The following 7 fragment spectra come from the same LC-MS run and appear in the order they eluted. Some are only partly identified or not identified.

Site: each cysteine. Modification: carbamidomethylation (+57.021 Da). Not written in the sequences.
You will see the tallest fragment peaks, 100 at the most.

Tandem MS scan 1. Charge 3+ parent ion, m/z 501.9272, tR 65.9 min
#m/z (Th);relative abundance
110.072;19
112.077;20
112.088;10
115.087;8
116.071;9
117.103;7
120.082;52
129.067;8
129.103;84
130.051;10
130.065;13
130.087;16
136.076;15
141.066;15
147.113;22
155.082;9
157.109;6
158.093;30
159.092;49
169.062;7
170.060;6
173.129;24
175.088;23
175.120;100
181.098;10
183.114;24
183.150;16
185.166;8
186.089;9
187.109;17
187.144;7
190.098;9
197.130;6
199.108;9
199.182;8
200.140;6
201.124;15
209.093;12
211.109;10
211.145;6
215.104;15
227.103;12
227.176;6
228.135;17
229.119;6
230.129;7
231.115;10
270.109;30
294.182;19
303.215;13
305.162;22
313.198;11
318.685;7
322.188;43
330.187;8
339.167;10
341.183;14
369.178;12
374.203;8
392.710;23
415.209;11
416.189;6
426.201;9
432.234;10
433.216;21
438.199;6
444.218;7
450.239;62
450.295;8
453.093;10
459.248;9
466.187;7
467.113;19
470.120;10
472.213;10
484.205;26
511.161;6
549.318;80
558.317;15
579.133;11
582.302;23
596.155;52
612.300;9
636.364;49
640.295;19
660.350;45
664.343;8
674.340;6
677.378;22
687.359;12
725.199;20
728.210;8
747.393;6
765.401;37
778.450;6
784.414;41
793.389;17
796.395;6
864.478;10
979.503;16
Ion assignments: 112.088 -> imm. R-NH3 | 120.082 -> imm. F | 129.103 -> a1 | 157.109 -> y1-H2O | 158.093 -> y1-NH3 | 159.092 -> imm. W | 175.120 -> y1 | 270.109 -> int PGD | 303.215 -> y2 | 318.685 -> y4^2 | 369.178 -> int PGDV | 374.203 -> y5-H2O^2 | 426.201 -> b4 | 484.205 -> int PGDVD | 612.300 -> a6 | 636.364 -> y4 | 640.295 -> b6 | 674.340 -> y11^2 | 747.393 -> y5-H2O | 765.401 -> y5 | 864.478 -> y6 | 979.503 -> y7
Proposed sequence: (+27.99)-KPGDVDVEWFKR [possible, 40%]; or K(+27.99)PGDVDVEWFKR [unlikely, 35%]; or none of these [unlikely, 25%]
These differ only in where the modification sits.

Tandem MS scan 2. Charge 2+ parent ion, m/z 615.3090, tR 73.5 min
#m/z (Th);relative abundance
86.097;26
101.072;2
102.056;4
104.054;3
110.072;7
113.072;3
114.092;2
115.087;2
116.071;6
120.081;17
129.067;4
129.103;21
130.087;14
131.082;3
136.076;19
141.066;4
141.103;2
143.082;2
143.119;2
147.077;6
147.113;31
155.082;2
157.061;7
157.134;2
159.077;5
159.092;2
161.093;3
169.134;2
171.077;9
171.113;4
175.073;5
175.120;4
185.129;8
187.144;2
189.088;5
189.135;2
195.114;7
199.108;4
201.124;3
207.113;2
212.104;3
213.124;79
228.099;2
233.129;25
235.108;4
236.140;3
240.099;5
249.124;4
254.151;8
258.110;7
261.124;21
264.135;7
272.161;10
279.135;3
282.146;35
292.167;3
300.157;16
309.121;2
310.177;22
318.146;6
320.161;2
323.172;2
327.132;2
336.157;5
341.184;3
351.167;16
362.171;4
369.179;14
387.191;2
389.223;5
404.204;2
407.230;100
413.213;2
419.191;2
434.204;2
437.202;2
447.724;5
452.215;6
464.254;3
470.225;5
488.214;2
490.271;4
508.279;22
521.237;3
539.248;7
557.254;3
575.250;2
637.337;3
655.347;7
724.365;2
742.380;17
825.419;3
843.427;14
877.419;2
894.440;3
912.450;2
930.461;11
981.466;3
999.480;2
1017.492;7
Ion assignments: 86.097 -> imm. L/I | 114.092 -> a1 | 120.081 -> imm. F | 129.103 -> y1-H2O | 130.087 -> y1-NH3 | 131.082 -> int AS-CO | 136.076 -> imm. Y | 141.066 -> int AS-H2O | 147.077 -> int SS-CO | 147.113 -> y1 | 157.061 -> int SS-H2O | 159.077 -> int AS | 161.093 -> int ST-CO | 171.077 -> int ST-H2O | 171.113 -> int TP-CO | 175.073 -> int SS | 185.129 -> a2 | 189.088 -> int ST | 195.114 -> b2-H2O | 199.108 -> int TP | 207.113 -> int SF-CO | 213.124 -> b2 | 233.129 -> int PY-CO | 235.108 -> int SF | 249.124 -> int FT | 261.124 -> int PY | 272.161 -> a3 | 282.146 -> b3-H2O | 292.167 -> y2-H2O | 300.157 -> b3 | 310.177 -> y2 | 318.146 -> int TSF-H2O | 336.157 -> int TSF | 362.171 -> int TPY | 369.179 -> b4-H2O | 387.191 -> b4 | 389.223 -> y3-H2O | 407.230 -> y3 | 413.213 -> y7-H2O^2 | 437.202 -> int TSFT | 470.225 -> b5-H2O | 490.271 -> y4-H2O | 508.279 -> y4 | 557.254 -> b6-H2O | 637.337 -> y5-H2O | 655.347 -> y5 | 724.365 -> y6-H2O | 742.380 -> y6 | 825.419 -> y7-H2O | 843.427 -> y7 | 912.450 -> y8-H2O | 930.461 -> y8 | 999.480 -> y9-H2O | 1017.492 -> y9
Proposed sequence: (+27.99)-LASSTSFTPYK [probable, 90%]

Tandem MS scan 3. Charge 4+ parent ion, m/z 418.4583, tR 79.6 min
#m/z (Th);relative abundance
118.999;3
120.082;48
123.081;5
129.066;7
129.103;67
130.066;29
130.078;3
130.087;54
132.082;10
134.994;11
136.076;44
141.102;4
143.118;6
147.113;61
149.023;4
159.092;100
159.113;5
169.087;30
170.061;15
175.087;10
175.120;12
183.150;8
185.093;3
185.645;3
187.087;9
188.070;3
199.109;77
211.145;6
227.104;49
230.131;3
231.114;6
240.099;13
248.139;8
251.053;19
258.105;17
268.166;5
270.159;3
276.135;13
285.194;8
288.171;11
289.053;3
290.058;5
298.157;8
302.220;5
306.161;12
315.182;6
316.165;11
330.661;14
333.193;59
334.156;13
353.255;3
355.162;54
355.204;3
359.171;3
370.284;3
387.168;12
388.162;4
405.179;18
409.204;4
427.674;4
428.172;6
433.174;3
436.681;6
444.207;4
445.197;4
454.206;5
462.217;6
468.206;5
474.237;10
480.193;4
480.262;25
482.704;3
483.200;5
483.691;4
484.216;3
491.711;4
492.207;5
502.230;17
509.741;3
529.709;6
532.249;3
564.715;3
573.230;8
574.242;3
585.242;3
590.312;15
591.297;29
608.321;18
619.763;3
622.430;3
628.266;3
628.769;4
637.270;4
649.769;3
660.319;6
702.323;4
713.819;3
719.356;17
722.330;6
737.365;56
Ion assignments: 120.082 -> imm. F | 129.103 -> y1-H2O | 130.087 -> y1-NH3 | 147.113 -> y1 | 159.092 -> imm. W | 211.145 -> b2-NH3 | 268.166 -> b3-NH3 | 285.194 -> b3 | 315.182 -> y2-H2O | 316.165 -> y2-NH3 | 333.193 -> y2 | 388.162 -> y5^2 | 428.172 -> y6-NH3^2 | 436.681 -> y6^2 | 462.217 -> int QFW | 480.262 -> y3 | 491.711 -> y7-H2O^2 | 492.207 -> y7-NH3^2 | 532.249 -> b9^2 | 585.242 -> y8-NH3^2 | 590.312 -> y4-H2O | 591.297 -> y4-NH3 | 608.321 -> y4 | 628.266 -> y9-H2O^2 | 628.769 -> y9-H2O^2 iso1 | 637.270 -> y9^2 | 713.819 -> y11-NH3^2 | 722.330 -> y11^2
Proposed sequence: KVGISWQPEQFWK + a calcium ion in place of two protons (+37.947 Da) (site open) [probable, 90%]

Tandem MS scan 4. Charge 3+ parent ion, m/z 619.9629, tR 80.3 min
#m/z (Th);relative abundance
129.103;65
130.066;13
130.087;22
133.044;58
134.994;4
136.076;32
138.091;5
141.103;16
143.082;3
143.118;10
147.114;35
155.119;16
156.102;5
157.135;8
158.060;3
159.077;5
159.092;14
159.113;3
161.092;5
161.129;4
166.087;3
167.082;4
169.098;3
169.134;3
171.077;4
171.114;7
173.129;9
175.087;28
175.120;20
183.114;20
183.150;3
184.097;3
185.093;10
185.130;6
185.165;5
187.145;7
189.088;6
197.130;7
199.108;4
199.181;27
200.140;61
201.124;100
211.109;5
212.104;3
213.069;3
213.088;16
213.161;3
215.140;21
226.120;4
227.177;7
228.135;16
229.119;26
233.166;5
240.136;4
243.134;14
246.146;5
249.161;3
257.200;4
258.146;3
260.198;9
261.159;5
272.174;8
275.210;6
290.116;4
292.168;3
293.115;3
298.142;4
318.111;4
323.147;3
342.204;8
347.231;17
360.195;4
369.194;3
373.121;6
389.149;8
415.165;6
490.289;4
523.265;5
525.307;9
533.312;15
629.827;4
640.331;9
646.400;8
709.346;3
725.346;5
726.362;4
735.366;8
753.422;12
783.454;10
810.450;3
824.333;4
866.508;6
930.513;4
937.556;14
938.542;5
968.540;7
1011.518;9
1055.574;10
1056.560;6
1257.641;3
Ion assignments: 129.103 -> y1-H2O | 130.087 -> y1-NH3 | 133.044 -> imm. C(cam) | 147.114 -> y1 | 159.092 -> imm. W | 201.124 -> a2 | 211.109 -> b2-H2O | 229.119 -> b2 | 260.198 -> y2 | 323.147 -> int GQH | 347.231 -> y3 | 373.121 -> int CPD | 389.149 -> b3 | 415.165 -> int PDW(+15.99) | 533.312 -> y4 | 646.400 -> y5 | 726.362 -> y12-H2O^2 | 735.366 -> y12^2 | 783.454 -> y6 | 968.540 -> y8 | 1055.574 -> y9 | 1257.641 -> y10
Proposed sequence: DLCPDW(+15.99)SGQHIWSLK [probable, 90%]

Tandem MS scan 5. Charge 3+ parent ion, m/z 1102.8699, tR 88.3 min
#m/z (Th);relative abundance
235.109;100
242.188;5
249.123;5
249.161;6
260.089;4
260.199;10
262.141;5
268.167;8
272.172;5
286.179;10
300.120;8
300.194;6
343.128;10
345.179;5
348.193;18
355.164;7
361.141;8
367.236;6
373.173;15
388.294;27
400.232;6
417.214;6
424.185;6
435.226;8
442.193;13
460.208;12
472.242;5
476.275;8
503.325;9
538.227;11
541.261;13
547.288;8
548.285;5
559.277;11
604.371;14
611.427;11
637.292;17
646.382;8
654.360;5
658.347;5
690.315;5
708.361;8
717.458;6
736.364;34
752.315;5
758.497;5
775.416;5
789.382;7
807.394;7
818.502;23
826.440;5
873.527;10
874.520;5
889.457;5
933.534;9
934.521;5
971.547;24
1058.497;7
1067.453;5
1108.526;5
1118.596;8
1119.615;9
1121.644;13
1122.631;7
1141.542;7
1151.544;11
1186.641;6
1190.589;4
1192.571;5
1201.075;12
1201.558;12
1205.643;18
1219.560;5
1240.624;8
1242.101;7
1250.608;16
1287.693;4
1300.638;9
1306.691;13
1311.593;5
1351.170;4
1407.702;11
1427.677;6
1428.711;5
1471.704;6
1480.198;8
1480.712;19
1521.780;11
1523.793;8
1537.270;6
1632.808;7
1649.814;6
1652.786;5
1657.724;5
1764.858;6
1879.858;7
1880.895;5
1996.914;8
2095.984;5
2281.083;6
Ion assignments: 235.109 -> b2 | 242.188 -> y2-H2O | 260.089 -> int SGD | 260.199 -> y2 | 268.167 -> int VVS-H2O | 286.179 -> int VVS | 300.194 -> int TVV | 345.179 -> int TDK | 348.193 -> b3 | 373.173 -> int LSGD | 388.294 -> y3 | 417.214 -> b4-H2O | 435.226 -> b4 | 503.325 -> y4 | 604.371 -> y5 | 690.315 -> b7-H2O | 717.458 -> y6 | 789.382 -> b8-H2O | 807.394 -> b8 | 818.502 -> y7 | 933.534 -> y8 | 1058.497 -> y19^2 | 1118.596 -> y10 | 1151.544 -> y21^2 | 1192.571 -> y22-NH3^2 | 1201.075 -> y22^2 | 1205.643 -> y11 | 1242.101 -> y23-NH3^2 | 1250.608 -> y23^2 | 1306.691 -> y12 | 1471.704 -> y28-NH3^2 | 1480.198 -> y28^2 | 1480.712 -> y28^2 iso1 | 1521.780 -> y14 | 1632.808 -> y15-NH3 | 1764.858 -> y16
Proposed sequence: AYLSGDTVVVSVVDDDQNTTSGQDTLTDKLK with a sodium ion in place of a proton (+21.982 Da) (unlocalised) [probable, 90%]

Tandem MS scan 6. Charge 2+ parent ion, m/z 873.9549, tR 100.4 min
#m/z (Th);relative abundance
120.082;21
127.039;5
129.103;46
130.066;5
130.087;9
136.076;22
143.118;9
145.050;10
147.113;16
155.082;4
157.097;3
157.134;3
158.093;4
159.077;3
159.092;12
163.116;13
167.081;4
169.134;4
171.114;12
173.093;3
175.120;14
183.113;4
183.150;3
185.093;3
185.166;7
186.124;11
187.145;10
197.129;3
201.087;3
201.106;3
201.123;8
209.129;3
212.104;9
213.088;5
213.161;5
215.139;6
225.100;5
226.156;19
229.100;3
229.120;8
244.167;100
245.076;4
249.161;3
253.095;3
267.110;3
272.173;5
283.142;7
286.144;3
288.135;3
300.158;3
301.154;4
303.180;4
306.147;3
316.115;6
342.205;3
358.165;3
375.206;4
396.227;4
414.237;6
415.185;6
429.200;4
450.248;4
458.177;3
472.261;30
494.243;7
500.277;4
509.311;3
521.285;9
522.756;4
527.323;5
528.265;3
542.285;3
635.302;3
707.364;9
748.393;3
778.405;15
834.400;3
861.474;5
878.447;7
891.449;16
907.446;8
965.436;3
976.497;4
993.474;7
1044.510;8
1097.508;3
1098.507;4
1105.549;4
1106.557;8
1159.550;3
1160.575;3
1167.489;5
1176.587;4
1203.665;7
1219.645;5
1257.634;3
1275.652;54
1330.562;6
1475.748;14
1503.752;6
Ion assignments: 129.103 -> y1-H2O | 130.087 -> y1-NH3 | 143.118 -> a2 | 147.113 -> y1 | 171.114 -> b2 | 226.156 -> y2-H2O | 244.167 -> y2 | 300.158 -> b3 | 316.115 -> int AED | 342.205 -> int DLL | 358.165 -> int EDL | 375.206 -> y3 | 415.185 -> b4 | 429.200 -> int AEDL | 472.261 -> y4 | 500.277 -> a5 | 528.265 -> b5 | 891.449 -> b8 | 993.474 -> y9 | 1106.557 -> y10 | 1219.645 -> y11 | 1257.634 -> b12-H2O | 1275.652 -> b12 | 1475.748 -> a14 | 1503.752 -> b14
Proposed sequence: VAEDLLIDGVLDPMPK, carrying a sodium ion in place of a proton (+21.982 Da) at an undetermined site [probable, 90%]

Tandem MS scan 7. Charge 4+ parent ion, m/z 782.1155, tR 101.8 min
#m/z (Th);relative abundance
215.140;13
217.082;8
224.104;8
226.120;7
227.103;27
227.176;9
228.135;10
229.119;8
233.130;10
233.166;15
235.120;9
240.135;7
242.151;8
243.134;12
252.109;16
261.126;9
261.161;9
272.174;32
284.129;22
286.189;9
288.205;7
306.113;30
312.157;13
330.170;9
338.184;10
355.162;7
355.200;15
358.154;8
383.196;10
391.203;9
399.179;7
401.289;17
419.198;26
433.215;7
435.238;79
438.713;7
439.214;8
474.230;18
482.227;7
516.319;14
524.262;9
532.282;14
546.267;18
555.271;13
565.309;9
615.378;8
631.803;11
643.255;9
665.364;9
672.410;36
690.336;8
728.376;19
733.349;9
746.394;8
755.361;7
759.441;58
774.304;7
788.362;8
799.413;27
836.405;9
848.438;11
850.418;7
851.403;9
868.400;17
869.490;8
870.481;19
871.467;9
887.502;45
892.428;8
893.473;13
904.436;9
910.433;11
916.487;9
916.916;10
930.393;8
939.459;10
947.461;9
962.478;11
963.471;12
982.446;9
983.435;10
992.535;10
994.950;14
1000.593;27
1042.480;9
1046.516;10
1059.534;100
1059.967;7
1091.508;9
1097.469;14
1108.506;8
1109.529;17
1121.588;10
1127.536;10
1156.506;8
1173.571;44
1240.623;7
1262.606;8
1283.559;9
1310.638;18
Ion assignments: 306.113 -> b3 | 338.184 -> y2 | 355.200 -> b4-CH4SO | 383.196 -> int PEGV | 391.203 -> a4 | 399.179 -> int FHN | 419.198 -> b4 | 532.282 -> b5 | 565.309 -> y4 | 728.376 -> y5 | 799.413 -> y6 | 851.403 -> y13^2 | 892.428 -> b9-H2O | 910.433 -> b9 | 916.916 -> y14^2 | 962.478 -> y7 | 994.950 -> y16^2 | 1059.534 -> y8 | 1173.571 -> y9 | 1310.638 -> y10
Proposed sequence: TGM(+15.99)IIFSGSPEGVMDEFHNPYAYNLYR picked at isotope +1 [confident, 99%]

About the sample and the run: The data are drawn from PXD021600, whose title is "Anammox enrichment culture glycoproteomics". Organisms in this study: Candidatus Kuenenia stuttgartensis and Candidatus Brocadia sapporoensis. The study characterises the surface-layer protein glycosylation of anammox bacteria, mainly Ca. Kuenenia stuttgartiensis, using a new untargeted glycoproteomics approach that bins glycan masses from high-resolution shotgun proteomics data. Enrichment culture biomass and a gel-isolated putative surface-layer protein of Ca. Brocadia sapporoensis were analysed. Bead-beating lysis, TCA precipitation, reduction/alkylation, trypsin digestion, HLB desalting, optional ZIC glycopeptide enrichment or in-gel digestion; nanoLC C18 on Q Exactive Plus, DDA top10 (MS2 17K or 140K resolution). The protease here was trypsin. Fragmentation was done with HCD.